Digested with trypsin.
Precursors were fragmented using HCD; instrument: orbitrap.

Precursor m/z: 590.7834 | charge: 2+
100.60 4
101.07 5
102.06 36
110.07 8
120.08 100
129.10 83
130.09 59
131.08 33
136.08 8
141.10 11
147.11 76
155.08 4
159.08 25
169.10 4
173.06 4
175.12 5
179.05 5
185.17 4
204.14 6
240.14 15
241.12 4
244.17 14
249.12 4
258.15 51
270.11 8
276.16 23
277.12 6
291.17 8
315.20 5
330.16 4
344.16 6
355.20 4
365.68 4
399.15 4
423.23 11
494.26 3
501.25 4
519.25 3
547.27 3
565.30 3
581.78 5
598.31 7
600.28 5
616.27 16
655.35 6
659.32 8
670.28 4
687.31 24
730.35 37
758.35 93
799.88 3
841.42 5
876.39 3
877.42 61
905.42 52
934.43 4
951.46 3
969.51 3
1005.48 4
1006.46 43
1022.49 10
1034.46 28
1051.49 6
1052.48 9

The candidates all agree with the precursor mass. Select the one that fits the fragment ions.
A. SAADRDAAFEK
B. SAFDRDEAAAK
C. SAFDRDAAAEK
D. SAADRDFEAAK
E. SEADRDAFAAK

A, peptide SAADRDAAFEK.

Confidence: secure, 99%
Identified fragments:
| m/z | ion |
|---|---|
| 147.11 | y1 |
| 276.16 | y2 |
| 423.23 | y3 |
| 494.26 | y4 |
| 565.30 | y5 |
| 951.46 | y8 |
| 1022.49 | y9 |
| 547.27 | y10²⁺ |
| 159.08 | b2 |
| 501.25 | b5 |
| 616.27 | b6 |
| 687.31 | b7 |
| 344.16 | b7²⁺ |
| 758.35 | b8 |
| 905.42 | b9 |
| 1034.46 | b10 |
| 129.10 | y1-H2O |
| 130.09 | y1-NH3 |
| 258.15 | y2-H2O |
| 934.43 | y8-NH3 |
| 670.28 | b7-NH3 |
| 131.08 | a2 |
| 659.32 | a7 |
| 730.35 | a8 |
| 877.42 | a9 |
| 1006.46 | a10 |
| 581.78 | precursor-H2O²⁺ |
| 249.12 | internal FE-CO |
| 277.12 | internal FE |
| 102.06 | imm E |
| 120.08 | imm F |
Looks chimeric with: APGDETPEKADHGGISGK, 3+, precursor 589.28. Ions: b2 169.10, y2 204.14, y3 291.17, y7 655.35, y9 841.42, y10 969.51